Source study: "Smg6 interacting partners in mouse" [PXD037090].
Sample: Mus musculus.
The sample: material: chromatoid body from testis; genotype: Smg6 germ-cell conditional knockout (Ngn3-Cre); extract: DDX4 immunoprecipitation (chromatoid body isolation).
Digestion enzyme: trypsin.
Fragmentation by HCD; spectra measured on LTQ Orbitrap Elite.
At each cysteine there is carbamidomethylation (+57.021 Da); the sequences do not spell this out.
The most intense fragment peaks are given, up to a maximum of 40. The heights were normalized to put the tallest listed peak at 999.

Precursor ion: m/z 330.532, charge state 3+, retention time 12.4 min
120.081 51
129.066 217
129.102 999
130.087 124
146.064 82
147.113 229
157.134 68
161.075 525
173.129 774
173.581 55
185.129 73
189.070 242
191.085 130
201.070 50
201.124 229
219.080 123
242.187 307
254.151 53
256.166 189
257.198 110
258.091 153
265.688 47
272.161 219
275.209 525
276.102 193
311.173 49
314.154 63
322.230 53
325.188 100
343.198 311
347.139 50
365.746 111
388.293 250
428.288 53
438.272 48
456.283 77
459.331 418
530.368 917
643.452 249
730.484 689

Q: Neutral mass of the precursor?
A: From (m/z − 1.00728) × 3 we get 988.574 Da.

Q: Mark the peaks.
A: 129.066 b2; 129.102 y1-H2O; 130.087 y1-NH3; 147.113 y1; 157.134 int(LA-CO); 161.075 int(GM-CO); 173.129 int(SL-CO); 185.129 int(LA); 189.070 int(GM); 191.085 int(MS-CO); 201.070 int(MS-H2O); 201.124 int(SL); 219.080 int(MS); 242.187 int(LK); 254.151 int(SLA-H2O); 256.166 int(LAA); 257.198 y2-H2O; 258.091 int(GMS-H2O); 265.688 y5^2; 272.161 int(SLA); 275.209 y2; 276.102 int(GMS); 322.230 y6^2; 343.198 int(SLAA); 347.139 b4; 365.746 y7^2; 388.293 y3; 459.331 y4; 530.368 y5; 643.452 y6; 730.484 y7

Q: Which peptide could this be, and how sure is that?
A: AGMSLAALKK (prob. 99%)

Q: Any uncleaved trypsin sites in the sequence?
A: The enzyme failed to cut after K9, giving a count of 1.